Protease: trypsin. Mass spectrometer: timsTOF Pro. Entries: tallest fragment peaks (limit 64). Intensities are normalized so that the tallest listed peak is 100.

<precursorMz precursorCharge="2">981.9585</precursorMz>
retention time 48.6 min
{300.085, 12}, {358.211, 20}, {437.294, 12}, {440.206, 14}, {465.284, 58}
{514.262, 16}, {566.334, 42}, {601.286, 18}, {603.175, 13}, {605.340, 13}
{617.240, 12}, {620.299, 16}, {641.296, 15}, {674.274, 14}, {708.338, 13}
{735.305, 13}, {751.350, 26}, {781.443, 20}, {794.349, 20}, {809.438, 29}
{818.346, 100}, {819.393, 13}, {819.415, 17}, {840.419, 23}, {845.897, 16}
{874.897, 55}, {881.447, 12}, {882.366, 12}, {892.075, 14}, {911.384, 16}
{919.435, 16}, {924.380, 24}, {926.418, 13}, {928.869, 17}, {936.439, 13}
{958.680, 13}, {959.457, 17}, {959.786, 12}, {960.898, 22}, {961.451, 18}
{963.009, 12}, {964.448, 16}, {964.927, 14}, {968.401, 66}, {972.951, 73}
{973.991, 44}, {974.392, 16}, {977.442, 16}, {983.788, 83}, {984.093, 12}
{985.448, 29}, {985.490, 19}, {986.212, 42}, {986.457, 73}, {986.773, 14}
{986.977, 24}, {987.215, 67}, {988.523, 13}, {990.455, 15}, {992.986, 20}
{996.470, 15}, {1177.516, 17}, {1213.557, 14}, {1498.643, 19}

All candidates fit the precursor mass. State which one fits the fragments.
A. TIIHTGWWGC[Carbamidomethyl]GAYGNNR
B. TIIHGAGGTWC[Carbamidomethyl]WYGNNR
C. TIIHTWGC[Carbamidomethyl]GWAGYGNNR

A; TIIHTGWWGC[Carbamidomethyl]GAYGNNR. Series b and y, matched ions: 9 for A, 4 for B and 7 for C.

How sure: confident
Fragment ions:
465.284  b4
566.334  b5
605.340  b6-H2O
751.350  y7
781.443  a7
809.438  b7
818.346  y14²⁺
874.897  y15²⁺
911.384  y8
968.401  y9
972.951  parent-H2O²⁺
1498.643  y13